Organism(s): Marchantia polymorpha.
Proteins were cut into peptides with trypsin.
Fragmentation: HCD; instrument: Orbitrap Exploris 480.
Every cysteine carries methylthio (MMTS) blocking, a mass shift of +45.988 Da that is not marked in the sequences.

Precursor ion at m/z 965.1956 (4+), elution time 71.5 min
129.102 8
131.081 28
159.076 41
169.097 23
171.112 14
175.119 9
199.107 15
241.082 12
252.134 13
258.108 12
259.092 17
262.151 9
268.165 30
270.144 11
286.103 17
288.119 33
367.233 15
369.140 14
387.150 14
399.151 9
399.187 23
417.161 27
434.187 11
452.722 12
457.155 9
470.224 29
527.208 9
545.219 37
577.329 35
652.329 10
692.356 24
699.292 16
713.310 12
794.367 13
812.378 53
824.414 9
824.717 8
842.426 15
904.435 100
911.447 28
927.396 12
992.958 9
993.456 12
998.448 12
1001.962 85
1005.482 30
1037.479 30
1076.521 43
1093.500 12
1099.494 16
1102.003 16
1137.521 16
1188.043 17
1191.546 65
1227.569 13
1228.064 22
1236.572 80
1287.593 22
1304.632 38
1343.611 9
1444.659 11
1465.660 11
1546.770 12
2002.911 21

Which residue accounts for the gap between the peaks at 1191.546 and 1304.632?
The gap equals 113.086 and corresponds to leucine or isoleucine (L/I), which has a residue mass of 113.084.

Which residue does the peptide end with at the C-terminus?
That is arginine (R).

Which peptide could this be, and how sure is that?
SAEEQPAVVSESATPTAEAPEDDNKIDATPDDTTLSR
How sure: 99%

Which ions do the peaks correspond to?
y8 (904.435), y18²⁺ (1001.962), y23²⁺ (1236.572), y11 (1191.546), b8 (812.378), y10 (1076.521), b2 (159.076), y12 (1304.632), b5 (545.219), y5 (577.329), b3 (288.119), y9 (1005.482), y19²⁺ (1037.479), internal-PAV (268.165), internal-PTAEA (470.224), b9 (911.447), a2 (131.081), b4 (417.161), y6 (692.356), internal-PA (169.097), internal-PTAE (399.187), y23-NH3²⁺ (1228.064), y12-NH3 (1287.593), y18 (2002.911), internal-EE (259.092), y22²⁺ (1188.043), y21²⁺ (1137.521), internal-PEDDNK (699.292), y20²⁺ (1102.003), internal-TP (199.107), internal-PAVV (367.233), internal-EEQ-H2O (369.140), internal-EEQ (387.150), internal-AV (171.112), internal-ATP-H2O (252.134), b8-H2O (794.367), y23-H2O²⁺ (1227.569), internal-EQ (258.108), y8²⁺ (452.722), b7 (713.310), internal-EE-H2O (241.082), y18-NH3²⁺ (993.456), y14 (1546.770), internal-ATP (270.144), y2 (262.151), b5-H2O (527.208), y1 (175.119), internal-PEDD (457.155), b4-H2O (399.151), y18-H2O²⁺ (992.958), y23³⁺ (824.717)

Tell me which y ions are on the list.
y1, y2, y5, y6, y8, y9, y10, y11, y12, y14, y18, y19, y20, y21, y22 and y23.

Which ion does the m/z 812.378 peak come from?
Identity of m/z 812.378: b8 - the first 8 residues (SAEEQPAV), charge 1+.

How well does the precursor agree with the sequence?
-2.0 ppm, based on a calculated m/z of 965.1975.